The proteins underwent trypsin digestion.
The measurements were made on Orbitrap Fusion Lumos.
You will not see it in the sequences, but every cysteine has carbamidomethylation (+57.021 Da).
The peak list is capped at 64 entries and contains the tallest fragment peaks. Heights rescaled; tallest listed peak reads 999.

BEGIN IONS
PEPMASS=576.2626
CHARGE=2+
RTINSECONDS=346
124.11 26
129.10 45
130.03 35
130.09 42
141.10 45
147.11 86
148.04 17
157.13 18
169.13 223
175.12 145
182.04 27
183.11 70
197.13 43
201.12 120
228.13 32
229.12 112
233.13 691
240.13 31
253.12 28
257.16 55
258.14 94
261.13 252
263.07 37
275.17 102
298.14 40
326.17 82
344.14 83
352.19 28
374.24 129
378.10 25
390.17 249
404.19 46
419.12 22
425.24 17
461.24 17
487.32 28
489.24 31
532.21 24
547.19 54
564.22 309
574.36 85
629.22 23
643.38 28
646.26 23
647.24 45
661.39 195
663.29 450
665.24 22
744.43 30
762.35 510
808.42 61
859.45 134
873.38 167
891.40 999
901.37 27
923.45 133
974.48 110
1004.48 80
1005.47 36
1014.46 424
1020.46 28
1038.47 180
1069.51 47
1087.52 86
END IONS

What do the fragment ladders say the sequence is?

The precursor ion (m/z 576.2626, charge 2+) has a neutral mass of 1150.511 Da.

y ions in order from the C-terminus, measured from water plus a proton (19.018):
y1 175.12: +156.10 = R
y3 404.19: +229.07 = maybe D + N; order not shown
y4 564.22: +160.03 = C(+57.02)
y5 663.29: +99.07 = V
y6 762.35: +99.06 = V
y7 891.40: +129.05 = E
y8 1004.48: +113.08 = L/I
MH+ - last y ion: 147.04 = M(+15.99)

Here is the b series, read from the N-terminus and starting from a proton (1.007):
b2 261.13: +260.12 = maybe L/I + M(+15.99), or P + Y; order not shown
b3 390.17: +129.04 = E
b4 489.24: +99.07 = V

These steps get as far as M[Oxidation]LEVVC[gap 229.07]R, leaving the gaps open. Each L may be isoleucine.

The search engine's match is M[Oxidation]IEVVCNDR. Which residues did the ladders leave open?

The gap of 229.07 is ND, calculated 229.070.
Calculated mass 1150.511 Da; observed 1150.511 Da.

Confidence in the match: 0.99
Explained peaks: 175.12 y1; 404.19 y3; 564.22 y4; 663.29 y5; 762.35 y6; 891.40 y7; 1004.48 y8; 261.13 b2; 390.17 b3; 489.24 b4; 547.19 y4-17; 646.26 y5-17; 873.38 y7-18; 197.13 b2-64; 326.17 b3-64; 425.24 b4-64; 233.13 a2; 461.24 a4
Another precursor seems to contribute: LDDM[Oxidation]SSIVQK/2 at m/z 576.29, with 147.11 y1; 229.12 b2; 275.17 y2; 344.14 b3; 374.24 y3; 487.32 y4; 574.36 y5; 661.39 y6; 665.24 b6; 808.42 y7; 923.45 y8; 1038.47 y9